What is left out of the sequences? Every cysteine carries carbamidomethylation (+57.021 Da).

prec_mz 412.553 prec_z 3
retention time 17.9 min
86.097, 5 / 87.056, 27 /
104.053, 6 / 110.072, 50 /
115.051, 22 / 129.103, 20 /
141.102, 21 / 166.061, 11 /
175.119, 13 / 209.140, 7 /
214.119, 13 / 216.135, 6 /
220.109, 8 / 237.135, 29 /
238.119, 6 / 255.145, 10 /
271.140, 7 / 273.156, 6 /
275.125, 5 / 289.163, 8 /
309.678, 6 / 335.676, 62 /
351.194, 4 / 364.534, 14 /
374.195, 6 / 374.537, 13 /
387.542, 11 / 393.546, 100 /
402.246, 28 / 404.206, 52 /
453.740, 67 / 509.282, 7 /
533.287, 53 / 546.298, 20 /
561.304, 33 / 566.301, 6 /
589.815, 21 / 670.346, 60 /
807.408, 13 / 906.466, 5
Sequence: SK[GG]VHHMLNR (confidence 0.99)
Formula: C51H86N20O14S
Calculated mass: 1234.6353 Da
Share of listed intensity explained: 58%
Bonds covered: 7 of 8
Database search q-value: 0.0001
Species: Mus musculus
Precursor neutral mass: 1234.637 Da
Order not shown by the fragments: S1-K2
Annotation: 86.097 L/I immonium | 87.056 N immonium | 104.053 M immonium | 110.072 H immonium | 175.119 y1+ | 209.140 int(VH-CO) | 237.135 int(VH) | 275.125 int(HH) | 289.163 y2+ | 335.676 y5++ | 374.195 int(VHH) | 402.246 y3+ | 404.206 y6++ | 453.740 y7++ | 533.287 y4+ | 566.301 b4+ | 670.346 y5+ | 807.408 y6+ | 906.466 y7+

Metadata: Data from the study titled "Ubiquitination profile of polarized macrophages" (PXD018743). Species of origin: Mus musculus. Experimental condition: material: macrophages; treatment: lipopolysaccharide; extract: K-ε-GG ubiquitin remnant peptide enrichment. Cleavage enzyme: trypsin. The spectra come from Q Exactive, and fragmentation was by HCD.